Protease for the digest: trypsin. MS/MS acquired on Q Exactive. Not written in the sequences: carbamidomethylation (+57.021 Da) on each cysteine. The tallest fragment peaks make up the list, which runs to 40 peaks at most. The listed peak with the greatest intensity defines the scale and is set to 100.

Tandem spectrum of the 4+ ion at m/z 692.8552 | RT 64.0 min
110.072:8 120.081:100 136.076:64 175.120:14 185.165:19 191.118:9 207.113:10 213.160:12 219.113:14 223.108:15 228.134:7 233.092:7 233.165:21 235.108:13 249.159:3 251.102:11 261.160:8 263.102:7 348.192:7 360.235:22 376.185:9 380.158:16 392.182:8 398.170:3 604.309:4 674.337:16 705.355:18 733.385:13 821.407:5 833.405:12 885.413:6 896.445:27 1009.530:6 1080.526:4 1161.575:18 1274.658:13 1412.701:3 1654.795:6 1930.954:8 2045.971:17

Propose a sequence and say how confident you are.
YSFIVLDYINEHLTNIQTEDGKR (confident)

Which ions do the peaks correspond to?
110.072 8 imm H
120.081 100 imm F
136.076 64 imm Y
175.120 14 y1
185.165 19 IV-CO internal
191.118 9 ?
207.113 10 SF-CO internal
213.160 12 IV internal
219.113 14 ?
223.108 15 a2
228.134 7 IN internal
233.092 7 b2-H2O
233.165 21 FI-CO internal
235.108 13 SF internal
249.159 3 ?
251.102 11 b2
261.160 8 FI internal
263.102 7 ?
348.192 7 SFI internal
360.235 22 y3
376.185 9 ?
380.158 16 b3-H2O
392.182 8 LDY internal
398.170 3 b3
604.309 4 y5
674.337 16 ?
705.355 18 y6
733.385 13 ?
821.407 5 ?
833.405 12 y7
885.413 6 ?
896.445 27 ?
1009.530 6 ?
1080.526 4 ?
1161.575 18 y10
1274.658 13 y11
1412.701 3 ?
1654.795 6 y14
1930.954 8 y16
2045.971 17 y17

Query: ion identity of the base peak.
The peak at m/z 120.081 comes from imm F, that is, the immonium ion of phenylalanine.

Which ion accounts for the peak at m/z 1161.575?
You are looking at y10 at m/z 1161.575, which corresponds to the last 10 residues (TNIQTEDGKR), charge 1+.

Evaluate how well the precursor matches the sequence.
We calculate m/z 692.8527, so the error is +3.6 ppm.